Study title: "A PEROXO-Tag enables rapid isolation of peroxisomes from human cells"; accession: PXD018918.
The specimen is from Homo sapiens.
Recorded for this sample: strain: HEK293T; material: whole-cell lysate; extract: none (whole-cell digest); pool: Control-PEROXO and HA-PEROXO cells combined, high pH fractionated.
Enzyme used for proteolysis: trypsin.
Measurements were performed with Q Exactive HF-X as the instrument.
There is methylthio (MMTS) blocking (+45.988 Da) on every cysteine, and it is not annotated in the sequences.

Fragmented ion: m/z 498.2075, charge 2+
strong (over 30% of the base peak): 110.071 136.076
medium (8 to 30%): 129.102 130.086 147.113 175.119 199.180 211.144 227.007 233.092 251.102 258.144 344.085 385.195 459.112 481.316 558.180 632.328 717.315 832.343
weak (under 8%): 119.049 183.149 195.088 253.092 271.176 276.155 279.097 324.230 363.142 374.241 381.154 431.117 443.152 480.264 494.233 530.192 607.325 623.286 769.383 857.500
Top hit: YDCGHVQK (98%)
Elemental formula: C41H62N12O13S2; Precursor mass error: +0.4 ppm; Explained intensity: 58%; Cleavages seen: 4 of 7; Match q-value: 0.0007; Protein match: Small ribosomal subunit protein uS12m (MRPS12, O15235); Precursor neutral mass: 994.400 Da
Labelled peaks: 136.076 (immonium Y) | 110.071 (immonium H) | 129.102 (y1-H2O) | 147.113 (y1) | 130.086 (y1-NH3) | 344.085 (internal-CGH) | 459.112 (internal-DCGH) | 251.102 (a2) | 258.144 (y2-NH3) | 832.343 (y7) | 717.315 (y6) | 279.097 (b2) | 443.152 (internal-CGHV) | 195.088 (internal-GH) | 374.241 (y3)